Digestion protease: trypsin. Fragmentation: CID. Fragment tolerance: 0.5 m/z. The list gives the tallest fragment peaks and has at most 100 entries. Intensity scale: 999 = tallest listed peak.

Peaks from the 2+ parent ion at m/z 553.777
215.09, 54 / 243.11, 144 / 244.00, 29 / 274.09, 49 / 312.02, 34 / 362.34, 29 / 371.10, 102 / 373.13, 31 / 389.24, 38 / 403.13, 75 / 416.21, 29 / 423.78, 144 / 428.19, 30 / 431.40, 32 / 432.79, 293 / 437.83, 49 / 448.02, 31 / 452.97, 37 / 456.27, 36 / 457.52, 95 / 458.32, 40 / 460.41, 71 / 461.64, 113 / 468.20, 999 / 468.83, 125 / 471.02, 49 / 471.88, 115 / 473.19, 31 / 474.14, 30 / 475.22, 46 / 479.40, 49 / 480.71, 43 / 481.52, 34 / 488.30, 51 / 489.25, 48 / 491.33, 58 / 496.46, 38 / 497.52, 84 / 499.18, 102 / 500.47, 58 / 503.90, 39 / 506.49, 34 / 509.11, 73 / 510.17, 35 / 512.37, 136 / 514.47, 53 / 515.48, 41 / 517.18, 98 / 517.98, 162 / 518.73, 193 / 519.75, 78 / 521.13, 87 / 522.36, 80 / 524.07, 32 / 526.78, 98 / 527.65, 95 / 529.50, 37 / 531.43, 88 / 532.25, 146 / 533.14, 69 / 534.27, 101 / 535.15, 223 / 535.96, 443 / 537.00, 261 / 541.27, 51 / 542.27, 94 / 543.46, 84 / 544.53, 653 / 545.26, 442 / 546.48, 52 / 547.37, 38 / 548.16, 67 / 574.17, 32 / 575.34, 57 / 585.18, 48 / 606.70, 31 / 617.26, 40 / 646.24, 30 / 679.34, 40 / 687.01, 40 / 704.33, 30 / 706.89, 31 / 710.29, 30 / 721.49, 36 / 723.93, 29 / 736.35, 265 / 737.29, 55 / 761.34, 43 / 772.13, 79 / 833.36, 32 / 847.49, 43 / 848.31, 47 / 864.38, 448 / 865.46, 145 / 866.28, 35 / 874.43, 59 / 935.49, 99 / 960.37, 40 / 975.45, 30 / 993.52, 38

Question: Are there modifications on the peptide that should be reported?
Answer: Nope.

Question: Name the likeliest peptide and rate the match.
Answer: IEQGFEEVR, probability 99%

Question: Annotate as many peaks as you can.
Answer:
m/z 215.09: a2
m/z 243.11: b2
m/z 274.09: y2
m/z 371.10: b3
m/z 403.13: y3
m/z 428.19: b4
m/z 432.79: y7^2+
m/z 532.25: y4
m/z 533.14: y4 13C
m/z 544.53: p-H2O^2+
m/z 575.34: b5
m/z 679.34: y5
m/z 704.33: b6
m/z 736.35: y6
m/z 737.29: y6 13C
m/z 833.36: b7
m/z 864.38: y7
m/z 865.46: y7 13C
m/z 975.45: y8-H2O
m/z 993.52: y8

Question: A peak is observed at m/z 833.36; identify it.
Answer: Identity of m/z 833.36: b7 - the first 7 residues (IEQGFEE), charge 1+.

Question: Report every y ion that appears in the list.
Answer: y2, y3, y4, y5, y6, y7 and y8.